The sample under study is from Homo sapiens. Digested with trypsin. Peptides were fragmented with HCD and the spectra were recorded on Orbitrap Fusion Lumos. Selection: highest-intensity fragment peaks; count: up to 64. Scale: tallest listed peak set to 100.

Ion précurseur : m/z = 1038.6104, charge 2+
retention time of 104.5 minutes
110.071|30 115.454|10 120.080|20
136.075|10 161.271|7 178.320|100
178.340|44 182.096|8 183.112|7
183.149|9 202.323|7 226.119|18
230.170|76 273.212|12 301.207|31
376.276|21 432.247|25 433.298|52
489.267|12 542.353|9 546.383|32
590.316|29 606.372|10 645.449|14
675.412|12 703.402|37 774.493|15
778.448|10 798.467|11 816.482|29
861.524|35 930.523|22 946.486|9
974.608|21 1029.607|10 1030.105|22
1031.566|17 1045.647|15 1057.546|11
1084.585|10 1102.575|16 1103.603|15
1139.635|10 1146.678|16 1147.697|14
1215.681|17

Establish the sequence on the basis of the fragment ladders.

Precursor at m/z 1038.6104 and 2+, hence neutral mass 2075.206 Da.

y series, reading in from the C-terminus, initial value water plus a proton (19.018):
y1 376.276: +357.258 = K(+229.16)
y2 433.298: +57.022 = G
y3 546.383: +113.085 = L/I
y4 645.449: +99.066 = V
y5 774.493: +129.044 = E
y6 861.524: +87.031 = S
y7 974.608: +113.084 = L/I
y8 1045.647: +71.039 = A
y9 1146.678: +101.031 = T
Going from the last y ion to the whole peptide (MH+): 929.54 = a gap that this step does not resolve

In the b series, reading runs from the N-terminus and begins at a proton (1.007):
b1 301.207: +300.200 = A with the terminal +229.16
b2 432.247: +131.040 = M
b3 489.267: +57.020 = G
b4 590.316: +101.049 = T
b5 703.402: +113.086 = L/I
b6 816.482: +113.080 = L/I
b7 930.523: +114.041 = N
b8 1031.566: +101.043 = T
b10 1215.681: +184.115 = maybe A + L/I; order not shown

Matched peptide: (tmt)-AMGTLLNTAISEVIGK(tmt). Calculated mass: 2075.207 Da. These steps cannot tell L from I.

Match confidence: secure
Annotated peaks: 376.276 is y1 | 433.298 is y2 | 546.383 is y3 | 645.449 is y4 | 774.493 is y5 | 861.524 is y6 | 974.608 is y7 | 1045.647 is y8 | 1146.678 is y9 | 301.207 is b1 | 432.247 is b2 | 489.267 is b3 | 590.316 is b4 | 703.402 is b5 | 816.482 is b6 | 930.523 is b7 | 1031.566 is b8 | 1215.681 is b10 | 798.467 is b6-H2O | 1084.585 is b9-H2O | 273.212 is a1 | 1029.607 is prec-H2O++ | 1030.105 is prec-NH3++ | 230.170 is whole tag